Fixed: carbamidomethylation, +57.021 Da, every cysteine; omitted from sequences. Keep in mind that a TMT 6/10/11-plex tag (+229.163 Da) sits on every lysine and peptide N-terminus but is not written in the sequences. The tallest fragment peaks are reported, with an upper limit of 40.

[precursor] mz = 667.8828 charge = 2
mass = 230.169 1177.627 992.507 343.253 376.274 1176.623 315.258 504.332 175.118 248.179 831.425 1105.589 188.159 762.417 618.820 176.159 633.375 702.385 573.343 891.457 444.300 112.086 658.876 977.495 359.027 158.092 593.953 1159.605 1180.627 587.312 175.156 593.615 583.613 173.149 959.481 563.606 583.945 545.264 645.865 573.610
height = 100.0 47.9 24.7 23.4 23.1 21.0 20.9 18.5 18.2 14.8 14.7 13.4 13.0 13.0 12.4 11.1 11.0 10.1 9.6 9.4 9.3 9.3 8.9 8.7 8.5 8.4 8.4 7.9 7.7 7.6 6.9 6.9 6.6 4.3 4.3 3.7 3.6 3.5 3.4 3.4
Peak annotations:
| m/z | ion |
|---|---|
| 230.169 | whole tag |
| 315.258 | a1 |
| 343.253 | b1 |
| 376.274 | y1 |
| 444.300 | b2 |
| 504.332 | y2 |
| 573.343 | b3 |
| 633.375 | y3 |
| 658.876 | precursor-H2O++ |
| 702.385 | b4 |
| 762.417 | y4 |
| 831.425 | b5 |
| 891.457 | y5 |
| 959.481 | b6 |
| 992.507 | y6 |
Interpretation: LTEEEQK, probability 0.99
Modifications: only the fixed ones
Elemental formula: C52[13C]8H101N11[15N]2O20
Precursor error: +1.2 ppm
Backbone bonds with an ion: 6 of 6
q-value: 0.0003
Source protein: Elongation factor 3 (CHLRE_04g222700v5, A8ISZ1)
Observed mass: 1333.751 Da
Residues whose order the peaks leave open: none

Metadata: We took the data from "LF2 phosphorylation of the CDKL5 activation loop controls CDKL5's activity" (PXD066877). The biological material was derived from Chlamydomonas reinhardtii. Recorded for this sample: method: TMT 6-plex, Q Exactive Plus. Proteolysis: trypsin. Fragmentation by HCD.